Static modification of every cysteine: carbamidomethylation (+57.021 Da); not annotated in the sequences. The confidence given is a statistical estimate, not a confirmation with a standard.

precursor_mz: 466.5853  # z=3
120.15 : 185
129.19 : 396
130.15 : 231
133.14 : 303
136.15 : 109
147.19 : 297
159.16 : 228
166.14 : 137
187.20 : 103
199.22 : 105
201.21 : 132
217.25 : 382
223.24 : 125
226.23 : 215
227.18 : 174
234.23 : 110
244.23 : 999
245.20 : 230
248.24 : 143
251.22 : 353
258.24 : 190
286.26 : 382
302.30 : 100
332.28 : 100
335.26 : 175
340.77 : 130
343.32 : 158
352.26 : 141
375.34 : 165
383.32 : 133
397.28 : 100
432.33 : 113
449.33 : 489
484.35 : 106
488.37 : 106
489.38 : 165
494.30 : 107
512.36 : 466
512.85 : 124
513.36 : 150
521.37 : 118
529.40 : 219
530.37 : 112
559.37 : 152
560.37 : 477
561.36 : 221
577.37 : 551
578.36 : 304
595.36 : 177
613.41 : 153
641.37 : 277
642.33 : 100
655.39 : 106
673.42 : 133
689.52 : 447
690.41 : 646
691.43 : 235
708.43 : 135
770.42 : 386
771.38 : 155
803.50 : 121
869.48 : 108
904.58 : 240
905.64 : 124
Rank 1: DQIHTILQNSTK [firm]
Calculated mass: 1396.7310 Da; Precursor error: +2.2 ppm; Intensity explained: 42%; Cleavages seen: 10 of 11; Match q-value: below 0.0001; Protein: Lysine--tRNA ligase (lysS, A9A261); Protein's organism: Nitrosopumilus maritimus
Peak identities: y1 +K 147.19, y2 +T 248.24, y3 +S 335.26, y4 +N 449.33, y5 +Q 577.37, y6 +L 690.41, y7 +I 803.50, y8 +T 904.58, y9++ +H 521.37, b2 +DQ 244.23, b4 +IH 494.30, b5 +T 595.36, b6 +I 708.43, y1-H2O 129.19, y5-H2O 559.37, y5-NH3 560.37, y6-NH3 673.42, y5-NH3 isotope 561.36, y6 isotope 691.43, y8 isotope 905.64

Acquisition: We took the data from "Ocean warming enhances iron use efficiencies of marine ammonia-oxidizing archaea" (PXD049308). This sample is of Nitrosopumilus maritimus SCM1 origin. Sample details: strain: SCM1; material: whole cells; medium: trace metal clean medium with 1 mM ammonia. Protease used: trypsin. MS/MS acquired on Orbitrap Fusion. Fragments were measured at unit resolution, so match them within 0.5 m/z.